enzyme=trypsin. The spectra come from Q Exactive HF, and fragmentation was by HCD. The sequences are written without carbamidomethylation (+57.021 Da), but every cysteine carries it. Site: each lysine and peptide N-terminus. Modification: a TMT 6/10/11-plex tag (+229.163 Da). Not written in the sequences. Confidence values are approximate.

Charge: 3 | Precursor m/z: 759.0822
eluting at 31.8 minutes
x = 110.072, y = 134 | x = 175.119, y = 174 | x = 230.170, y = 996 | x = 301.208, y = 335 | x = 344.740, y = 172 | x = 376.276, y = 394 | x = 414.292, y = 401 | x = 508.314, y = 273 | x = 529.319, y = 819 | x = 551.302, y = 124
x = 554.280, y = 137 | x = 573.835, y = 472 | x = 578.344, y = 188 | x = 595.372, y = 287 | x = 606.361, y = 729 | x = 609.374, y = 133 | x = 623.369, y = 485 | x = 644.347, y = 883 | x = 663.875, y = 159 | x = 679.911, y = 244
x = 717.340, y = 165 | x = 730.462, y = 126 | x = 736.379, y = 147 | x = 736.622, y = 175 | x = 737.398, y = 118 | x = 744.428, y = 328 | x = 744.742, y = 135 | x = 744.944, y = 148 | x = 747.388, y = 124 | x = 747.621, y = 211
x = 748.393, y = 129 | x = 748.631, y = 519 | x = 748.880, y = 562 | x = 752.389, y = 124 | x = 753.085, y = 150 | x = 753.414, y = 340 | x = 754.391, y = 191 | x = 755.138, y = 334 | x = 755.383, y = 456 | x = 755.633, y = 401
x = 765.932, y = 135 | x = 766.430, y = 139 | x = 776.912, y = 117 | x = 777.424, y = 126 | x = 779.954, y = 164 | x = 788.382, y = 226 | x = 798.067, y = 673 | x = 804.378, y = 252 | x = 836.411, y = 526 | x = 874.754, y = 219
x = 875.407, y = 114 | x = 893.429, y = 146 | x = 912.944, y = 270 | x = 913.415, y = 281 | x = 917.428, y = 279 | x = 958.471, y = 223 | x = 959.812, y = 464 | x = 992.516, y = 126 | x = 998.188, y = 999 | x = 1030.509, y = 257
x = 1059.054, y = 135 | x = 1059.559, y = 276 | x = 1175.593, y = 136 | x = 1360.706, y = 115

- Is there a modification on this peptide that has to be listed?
  No.

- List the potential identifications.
  TKPTEMVIEAYGHGQR (almost certain)

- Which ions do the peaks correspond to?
  110.072 immonium H; 175.119 y1; 230.170 cleaved tag; 344.740 b2++; 508.314 b5++; 554.280 y5; 573.835 b6++; 623.369 b7++; 679.911 b8++; 717.340 y6; 744.428 b9++; 753.085 p-H2O+++; 753.414 p-NH3+++; 779.954 b10++; 788.382 y7; 917.428 y8; 1030.509 y9

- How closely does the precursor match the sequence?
  The error is +2.3 ppm, given a calculated m/z of 759.0805.